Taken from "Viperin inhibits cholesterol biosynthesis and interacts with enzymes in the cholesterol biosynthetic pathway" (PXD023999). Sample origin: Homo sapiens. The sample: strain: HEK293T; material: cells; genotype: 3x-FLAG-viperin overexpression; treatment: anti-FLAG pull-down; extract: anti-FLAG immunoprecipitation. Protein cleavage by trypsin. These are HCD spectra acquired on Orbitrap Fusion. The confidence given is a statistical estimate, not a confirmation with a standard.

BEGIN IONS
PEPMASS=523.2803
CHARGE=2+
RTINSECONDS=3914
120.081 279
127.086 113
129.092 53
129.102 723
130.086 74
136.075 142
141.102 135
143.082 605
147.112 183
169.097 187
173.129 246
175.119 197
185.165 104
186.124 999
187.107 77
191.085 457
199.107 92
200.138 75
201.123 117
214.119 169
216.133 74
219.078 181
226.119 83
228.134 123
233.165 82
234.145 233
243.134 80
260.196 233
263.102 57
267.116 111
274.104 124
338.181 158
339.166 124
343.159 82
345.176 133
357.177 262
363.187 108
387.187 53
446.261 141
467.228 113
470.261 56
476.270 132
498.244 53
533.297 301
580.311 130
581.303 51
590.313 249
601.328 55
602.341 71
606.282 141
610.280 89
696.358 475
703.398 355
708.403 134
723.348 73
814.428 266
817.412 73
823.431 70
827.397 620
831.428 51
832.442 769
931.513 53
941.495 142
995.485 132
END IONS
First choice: NVEINLESK
Assignment confidence: confident, 99%
Monoisotopic mass: 1044.5451 Da
Matched intensity: 42%
Bonds covered: 8 of 8
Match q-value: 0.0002
From protein: Telomere-associated protein RIF1 (RIF1, Q5UIP0)
Residues: 1377-1385
Taxon: Homo sapiens
Matched peaks:
- 147.11: y1
- 234.15: y2
- 363.19: y3
- 476.27: y4
- 590.31: y5
- 703.40: y6
- 832.44: y7
- 931.51: y8
- 214.12: b2
- 343.16: b3
- 129.10: y1-H2O
- 130.09: y1-NH3
- 216.13: y2-H2O
- 345.18: y3-H2O
- 814.43: y7-H2O
- 186.12: a2
- 339.17: int. EIN-H2O
- 357.18: int. EIN
- 470.26: int. EINL